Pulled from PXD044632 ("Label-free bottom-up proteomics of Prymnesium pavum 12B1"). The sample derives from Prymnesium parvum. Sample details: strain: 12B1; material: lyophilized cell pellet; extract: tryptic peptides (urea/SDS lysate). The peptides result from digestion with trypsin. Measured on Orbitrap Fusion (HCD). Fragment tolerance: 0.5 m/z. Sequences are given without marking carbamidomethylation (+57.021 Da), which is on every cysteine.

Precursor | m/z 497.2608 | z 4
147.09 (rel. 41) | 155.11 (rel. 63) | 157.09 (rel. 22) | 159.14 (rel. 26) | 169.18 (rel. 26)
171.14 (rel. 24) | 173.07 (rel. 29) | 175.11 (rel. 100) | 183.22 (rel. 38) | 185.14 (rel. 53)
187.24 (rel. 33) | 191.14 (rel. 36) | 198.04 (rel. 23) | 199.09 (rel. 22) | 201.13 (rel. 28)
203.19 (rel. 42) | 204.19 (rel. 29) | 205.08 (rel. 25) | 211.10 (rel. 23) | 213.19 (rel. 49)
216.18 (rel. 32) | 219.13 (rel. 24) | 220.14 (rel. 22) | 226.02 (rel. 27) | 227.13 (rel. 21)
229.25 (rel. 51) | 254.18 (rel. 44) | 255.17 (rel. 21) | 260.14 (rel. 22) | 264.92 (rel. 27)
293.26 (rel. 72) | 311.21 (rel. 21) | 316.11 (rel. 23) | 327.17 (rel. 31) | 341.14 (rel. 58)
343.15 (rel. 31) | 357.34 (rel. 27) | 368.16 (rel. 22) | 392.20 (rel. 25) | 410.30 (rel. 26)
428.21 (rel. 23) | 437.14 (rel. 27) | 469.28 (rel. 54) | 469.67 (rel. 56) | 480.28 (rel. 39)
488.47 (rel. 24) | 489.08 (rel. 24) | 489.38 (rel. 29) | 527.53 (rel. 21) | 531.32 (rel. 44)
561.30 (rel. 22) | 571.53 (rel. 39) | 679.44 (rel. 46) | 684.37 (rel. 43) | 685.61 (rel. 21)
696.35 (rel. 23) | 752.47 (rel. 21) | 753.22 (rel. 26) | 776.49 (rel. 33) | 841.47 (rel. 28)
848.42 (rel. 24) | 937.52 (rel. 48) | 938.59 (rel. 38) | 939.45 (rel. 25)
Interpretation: LVNTVYEVMPGVLTEHGK (prob. 99%)
Modified residues: none
Mass error: -7.6 ppm
Bond coverage: 8 of 17
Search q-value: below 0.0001
From protein: Citrate synthase (AB1Y20_017497, A0AB34JKF2)
Location: 381-398
Measured neutral mass: 1985.014 Da
Stretches of unproven order: L1-V2, V5-M9, P10-G11, L13-E15, H16-G17
Peak annotations: 147.09 [y1], 341.14 [y3], 171.14 [y3^2], 684.37 [y6], 392.20 [y7^2], 937.52 [y9], 469.67 [y9^2], 213.19 [b2], 327.17 [b3], 428.21 [b4], 185.14 [a2], 410.30 [b4-H2O or b7^2]